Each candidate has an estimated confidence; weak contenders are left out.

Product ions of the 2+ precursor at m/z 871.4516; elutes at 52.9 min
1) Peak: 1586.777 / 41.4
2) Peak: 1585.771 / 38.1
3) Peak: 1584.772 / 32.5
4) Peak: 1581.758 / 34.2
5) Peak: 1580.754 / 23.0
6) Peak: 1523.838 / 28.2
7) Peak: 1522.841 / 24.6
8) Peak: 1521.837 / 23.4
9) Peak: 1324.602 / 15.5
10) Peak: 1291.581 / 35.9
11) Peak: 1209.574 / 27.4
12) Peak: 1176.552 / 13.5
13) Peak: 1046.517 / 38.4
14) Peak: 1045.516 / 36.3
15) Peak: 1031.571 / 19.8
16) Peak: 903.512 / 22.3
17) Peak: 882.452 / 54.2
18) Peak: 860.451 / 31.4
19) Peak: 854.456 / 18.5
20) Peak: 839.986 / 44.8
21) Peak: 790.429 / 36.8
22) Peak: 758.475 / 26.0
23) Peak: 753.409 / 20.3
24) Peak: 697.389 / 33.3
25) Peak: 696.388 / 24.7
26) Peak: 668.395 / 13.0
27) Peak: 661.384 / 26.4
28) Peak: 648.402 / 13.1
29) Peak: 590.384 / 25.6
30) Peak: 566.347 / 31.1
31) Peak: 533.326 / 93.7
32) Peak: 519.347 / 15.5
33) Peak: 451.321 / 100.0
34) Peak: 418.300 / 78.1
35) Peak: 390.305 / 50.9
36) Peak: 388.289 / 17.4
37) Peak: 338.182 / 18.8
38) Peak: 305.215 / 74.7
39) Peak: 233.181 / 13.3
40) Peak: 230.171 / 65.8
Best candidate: (+304.21)-IDYGEYMDK(+304.21) (secure, 99%)
Chemical formula: C66[13C]14H122N12[15N]4O24S
Calculated monoisotopic mass: 1740.8890 Da
Intensity explained: 57%
Backbone bonds with an ion: 8 of 8
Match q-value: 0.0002
Protein: Single-stranded DNA-binding protein, mitochondrial (SSBP1, Q04837)
Protein positions: 114-122
Observed mass: 1740.889 Da
Assignments:
intact tag: 305.215
a1: 390.305
b1: 418.300
y1: 451.321
b2: 533.326
y2: 566.347
a3: 668.395
b3: 696.388
y3: 697.389
b4: 753.409
a5: 854.456
y4: 860.451
b5: 882.452
b6: 1045.516
y6: 1046.517
b7: 1176.552
y7: 1209.574
b8: 1291.581
y8: 1324.602

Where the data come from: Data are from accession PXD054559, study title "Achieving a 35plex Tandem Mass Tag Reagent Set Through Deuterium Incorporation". The biological source of the sample is Homo sapiens. Recorded for this sample: material: cells. The protease here was trypsin. The technique used to fragment the peptides was HCD.